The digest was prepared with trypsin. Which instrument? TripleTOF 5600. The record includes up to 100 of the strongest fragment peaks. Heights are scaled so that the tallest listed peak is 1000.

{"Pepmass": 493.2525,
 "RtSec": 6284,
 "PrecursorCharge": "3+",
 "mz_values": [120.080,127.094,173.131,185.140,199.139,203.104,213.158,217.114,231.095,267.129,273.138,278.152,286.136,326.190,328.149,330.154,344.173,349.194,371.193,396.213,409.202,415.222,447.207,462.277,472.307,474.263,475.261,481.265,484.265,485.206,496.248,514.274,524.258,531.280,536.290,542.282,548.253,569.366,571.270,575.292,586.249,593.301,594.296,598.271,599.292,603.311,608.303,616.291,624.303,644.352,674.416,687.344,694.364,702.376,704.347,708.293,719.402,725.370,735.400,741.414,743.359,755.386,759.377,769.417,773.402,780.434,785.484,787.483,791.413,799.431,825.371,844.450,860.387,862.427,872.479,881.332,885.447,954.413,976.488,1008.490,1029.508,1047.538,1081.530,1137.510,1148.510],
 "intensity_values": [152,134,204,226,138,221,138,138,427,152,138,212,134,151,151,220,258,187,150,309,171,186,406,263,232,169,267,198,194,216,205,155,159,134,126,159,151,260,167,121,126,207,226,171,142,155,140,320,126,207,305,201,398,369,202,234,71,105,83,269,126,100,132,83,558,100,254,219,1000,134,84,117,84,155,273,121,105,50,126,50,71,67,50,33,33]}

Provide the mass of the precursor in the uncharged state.
1476.736 Da = 3 × (m/z − 1.00728).

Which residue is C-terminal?
Residue: lysine (K).

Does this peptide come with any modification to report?
No, none.

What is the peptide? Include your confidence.
TELSANAPTMIAMK
Confidence: 99%

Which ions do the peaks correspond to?
203.10 is a2+, 231.10 is b2+, 278.15 is y2+, 349.19 is y3+, 396.21 is y7++, 447.21 is int. MIAM, 462.28 is y4+, 514.27 is int. PTMIA, 598.27 is b6-H2O+, 616.29 is b6+, 687.34 is b7+, 694.36 is y6+, 773.40 is y7-H2O+, 791.41 is y7+, 844.45 is y8-H2O+, 885.45 is b9+, 976.49 is y9+, 1029.51 is y10-H2O+, 1047.54 is y10+

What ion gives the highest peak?
Identity of m/z 791.413: y7+ - the last 7 residues (PTMIAMK), charge 1+.

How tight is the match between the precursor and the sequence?
The expected m/z is 493.2512, making the error +2.7 ppm.

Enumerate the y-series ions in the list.
y2, y3, y4, y6, y7, y9 and y10.

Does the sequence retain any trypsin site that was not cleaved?
Count: 0.